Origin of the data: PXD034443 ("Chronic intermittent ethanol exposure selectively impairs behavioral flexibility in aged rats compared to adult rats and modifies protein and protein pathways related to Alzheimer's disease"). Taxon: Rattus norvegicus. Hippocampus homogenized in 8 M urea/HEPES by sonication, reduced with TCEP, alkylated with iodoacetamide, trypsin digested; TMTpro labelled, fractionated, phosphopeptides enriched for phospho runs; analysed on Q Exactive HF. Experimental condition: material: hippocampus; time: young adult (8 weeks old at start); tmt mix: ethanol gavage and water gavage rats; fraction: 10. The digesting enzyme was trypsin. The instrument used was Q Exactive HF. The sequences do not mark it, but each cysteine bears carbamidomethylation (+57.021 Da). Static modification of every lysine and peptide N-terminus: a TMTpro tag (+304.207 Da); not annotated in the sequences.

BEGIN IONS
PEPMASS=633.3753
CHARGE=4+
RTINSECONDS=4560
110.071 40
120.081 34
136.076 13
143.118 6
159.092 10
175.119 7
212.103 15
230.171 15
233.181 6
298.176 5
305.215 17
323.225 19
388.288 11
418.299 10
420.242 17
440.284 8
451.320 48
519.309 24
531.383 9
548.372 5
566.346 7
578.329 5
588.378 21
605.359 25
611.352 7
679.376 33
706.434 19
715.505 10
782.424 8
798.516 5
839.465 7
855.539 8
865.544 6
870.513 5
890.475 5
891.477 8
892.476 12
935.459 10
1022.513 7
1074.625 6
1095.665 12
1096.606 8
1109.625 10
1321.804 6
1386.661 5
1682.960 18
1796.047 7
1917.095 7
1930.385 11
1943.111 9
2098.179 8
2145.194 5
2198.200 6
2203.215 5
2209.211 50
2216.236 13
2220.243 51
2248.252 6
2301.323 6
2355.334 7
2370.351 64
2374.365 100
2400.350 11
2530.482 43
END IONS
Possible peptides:
1) EKVEVQLPELFHK plus a sodium ion in place of a proton (+21.982 Da), site not determined: 45%
Neutral mass: 2529.472 Da
Annotated peaks: 110.071 -> immonium H | 120.081 -> immonium F | 305.215 -> intact tag | 451.320 -> y1 | 588.378 -> y2 | 1096.606 -> y6 | 1321.804 -> b6 | 1682.960 -> b9 | 1796.047 -> b10 | 1943.111 -> b11 | 2530.482 -> parent